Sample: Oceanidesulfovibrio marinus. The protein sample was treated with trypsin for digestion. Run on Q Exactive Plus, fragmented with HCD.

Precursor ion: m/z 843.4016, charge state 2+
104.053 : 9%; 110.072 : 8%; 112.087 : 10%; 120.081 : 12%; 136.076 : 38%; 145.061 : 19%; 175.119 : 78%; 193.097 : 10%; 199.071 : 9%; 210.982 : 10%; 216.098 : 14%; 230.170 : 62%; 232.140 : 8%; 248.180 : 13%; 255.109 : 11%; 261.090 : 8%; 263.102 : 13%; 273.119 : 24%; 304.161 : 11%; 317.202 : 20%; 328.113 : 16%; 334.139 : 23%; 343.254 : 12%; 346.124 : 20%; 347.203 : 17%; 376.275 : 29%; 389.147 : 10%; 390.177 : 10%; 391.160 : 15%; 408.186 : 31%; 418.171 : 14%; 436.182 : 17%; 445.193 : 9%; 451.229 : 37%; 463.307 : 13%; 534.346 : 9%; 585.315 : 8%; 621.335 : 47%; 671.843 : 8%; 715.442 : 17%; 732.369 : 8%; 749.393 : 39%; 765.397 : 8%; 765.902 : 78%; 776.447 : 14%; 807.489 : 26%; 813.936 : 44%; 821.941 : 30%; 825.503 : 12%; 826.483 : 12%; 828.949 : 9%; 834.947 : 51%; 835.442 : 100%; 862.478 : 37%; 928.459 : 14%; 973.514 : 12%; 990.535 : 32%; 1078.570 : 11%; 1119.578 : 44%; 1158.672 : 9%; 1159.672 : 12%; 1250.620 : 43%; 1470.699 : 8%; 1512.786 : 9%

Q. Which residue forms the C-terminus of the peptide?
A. Arginine [R].

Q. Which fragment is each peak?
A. {"y1": 175.119, "y2": 304.161, "y3": 451.229, "y5": 621.335, "y6": 749.393, "y7": 862.478, "y8": 990.535, "y9": 1119.578, "y10": 1250.620, "y12": 1470.699, "b2": 145.061, "b3": 216.098, "b4": 273.119, "b5": 436.182, "y6-NH3": 732.369, "y8-NH3": 973.514, "b4-H2O": 255.109, "b5-H2O": 418.171, "a5": 408.186, "internal-MEQ": 389.147, "M immonium": 104.053, "R-NH3 immonium": 112.087, "F immonium": 120.081, "Y immonium": 136.076}

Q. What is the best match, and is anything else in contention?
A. SGAGYMEQLQGIFER (confidence 99%)

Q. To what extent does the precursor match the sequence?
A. Referenced to the computed m/z of 843.4012, the error is +0.4 ppm.

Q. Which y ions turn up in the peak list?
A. y1, y2, y3, y5, y6, y7, y8, y9, y10 and y12.